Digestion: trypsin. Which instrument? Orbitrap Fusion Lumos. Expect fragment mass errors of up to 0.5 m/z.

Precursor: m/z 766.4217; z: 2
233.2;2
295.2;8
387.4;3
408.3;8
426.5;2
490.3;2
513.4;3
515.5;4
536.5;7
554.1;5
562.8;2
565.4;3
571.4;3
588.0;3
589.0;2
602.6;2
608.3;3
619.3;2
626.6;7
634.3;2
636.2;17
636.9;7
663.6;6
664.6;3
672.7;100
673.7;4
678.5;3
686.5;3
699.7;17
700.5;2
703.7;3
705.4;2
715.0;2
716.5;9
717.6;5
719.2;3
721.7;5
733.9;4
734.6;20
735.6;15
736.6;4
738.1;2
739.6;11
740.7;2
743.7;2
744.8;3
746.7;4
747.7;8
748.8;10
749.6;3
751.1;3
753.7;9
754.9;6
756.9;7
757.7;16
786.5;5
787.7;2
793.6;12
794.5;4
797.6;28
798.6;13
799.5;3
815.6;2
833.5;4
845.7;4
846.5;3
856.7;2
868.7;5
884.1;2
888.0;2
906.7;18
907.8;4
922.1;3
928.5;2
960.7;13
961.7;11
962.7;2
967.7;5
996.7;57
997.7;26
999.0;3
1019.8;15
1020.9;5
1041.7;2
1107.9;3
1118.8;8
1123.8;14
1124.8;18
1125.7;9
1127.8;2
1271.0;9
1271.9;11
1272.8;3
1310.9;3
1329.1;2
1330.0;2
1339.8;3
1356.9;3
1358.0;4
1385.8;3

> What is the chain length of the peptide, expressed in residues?
It has 14 residues.

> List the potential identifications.
TSPQVILDLM(+15.99)TLGK
Probability correct: 0.98

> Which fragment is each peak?
y5 (565.4); y6 (678.5); y7 (793.6); y8 (906.7); y9 (1019.8); y10 (1118.8); y12^2+ (672.7); b5 (513.4); b6 (626.6); b7 (739.6); b9 (967.7); b13 (1385.8); b7-18 (721.7); b12-18 (1310.9); precursor-18^2+ (757.7); b7 isotope (740.7); y7 isotope (794.5); y8 isotope (907.8); y9 isotope (1020.9)

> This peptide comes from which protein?
Uncharacterized protein (SELMODRAFT_168461, D8R530), residues 464 to 477 (other genes whose proteins hold it: 1).

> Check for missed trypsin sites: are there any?
No missed cleavages.

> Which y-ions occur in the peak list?
y5, y6, y7, y8, y9, y10 and y12.

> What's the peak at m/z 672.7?
The identity of the m/z 672.7 peak is y12^2+: the last 12 residues (PQVILDLMTLGK), charge 2+.